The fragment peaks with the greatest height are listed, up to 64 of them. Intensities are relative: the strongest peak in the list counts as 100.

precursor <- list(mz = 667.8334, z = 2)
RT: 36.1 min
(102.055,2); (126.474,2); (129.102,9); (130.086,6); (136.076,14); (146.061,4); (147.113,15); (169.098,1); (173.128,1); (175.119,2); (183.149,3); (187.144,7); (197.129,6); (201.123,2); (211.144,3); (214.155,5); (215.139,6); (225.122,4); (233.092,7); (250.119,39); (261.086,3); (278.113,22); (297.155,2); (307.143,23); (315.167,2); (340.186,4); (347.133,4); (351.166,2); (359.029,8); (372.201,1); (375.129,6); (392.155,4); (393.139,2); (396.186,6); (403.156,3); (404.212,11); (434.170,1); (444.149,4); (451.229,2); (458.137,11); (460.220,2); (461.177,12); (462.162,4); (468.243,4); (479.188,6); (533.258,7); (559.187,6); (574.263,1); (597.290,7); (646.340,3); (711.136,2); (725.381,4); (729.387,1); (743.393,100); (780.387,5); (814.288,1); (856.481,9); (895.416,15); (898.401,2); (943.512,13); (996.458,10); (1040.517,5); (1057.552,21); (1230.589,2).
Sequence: NYNSIPLEGAEK (99%)
Formula: C58H91N15O21
Error: +0.6 ppm
Explained intensity: 69%
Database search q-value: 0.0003
Protein match: phosphoserine transaminase (SMACR_04494, A0A8S9A163)
Residues: 409-420
Observed mass: 1333.652 Da
Interpreted peaks:
(102.055,2) <imm(E)>; (126.474,2) <?>; (129.102,9) <y1-H2O>; (130.086,6) <y1-NH3>; (136.076,14) <imm(Y)>; (146.061,4) <?>; (147.113,15) <y1>; (169.098,1) <?>; (173.128,1) <int. SI-CO>; (175.119,2) <?>; (183.149,3) <int. IP-CO>; (187.144,7) <?>; (197.129,6) <?>; (201.123,2) <int. SI>; (211.144,3) <int. IP>; (214.155,5) <?>; (215.139,6) <?>; (225.122,4) <?>; (233.092,7) <?>; (250.119,39) <a2>; (261.086,3) <b2-NH3>; (278.113,22) <b2>; (297.155,2) <int. NSI-H2O>; (307.143,23) <?>; (315.167,2) <int. NSI>; (340.186,4) <int. PLE>; (347.133,4) <?>; (351.166,2) <?>; (359.029,8) <?>; (372.201,1) <y7++>; (375.129,6) <b3-NH3>; (392.155,4) <b3>; (393.139,2) <?>; (396.186,6) <?>; (403.156,3) <?>; (404.212,11) <y4>; (434.170,1) <?>; (444.149,4) <?>; (451.229,2) <?>; (458.137,11) <?>; (460.220,2) <?>; (461.177,12) <b4-H2O>; (462.162,4) <b4-NH3>; (468.243,4) <int. PLEGA>; (479.188,6) <b4>; (533.258,7) <y5>; (559.187,6) <?>; (574.263,1) <b5-H2O>; (597.290,7) <int. PLEGAE>; (646.340,3) <y6>; (711.136,2) <?>; (725.381,4) <y7-H2O>; (729.387,1) <?>; (743.393,100) <y7>; (780.387,5) <?>; (814.288,1) <?>; (856.481,9) <y8>; (895.416,15) <?>; (898.401,2) <?>; (943.512,13) <y9>; (996.458,10) <?>; (1040.517,5) <y10-NH3>; (1057.552,21) <y10>; (1230.589,2) <?>.

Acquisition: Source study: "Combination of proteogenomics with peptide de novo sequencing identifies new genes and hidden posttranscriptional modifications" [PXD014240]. Sample origin: Sordaria macrospora. The sample: strain: R19027 (wild type); genotype: wild type; genome: PRJNA391581; material: mycelium; time: 7 days; medium: BMM liquid medium; method: trypsin digestion, pH 8. Digestion of the proteins employed trypsin.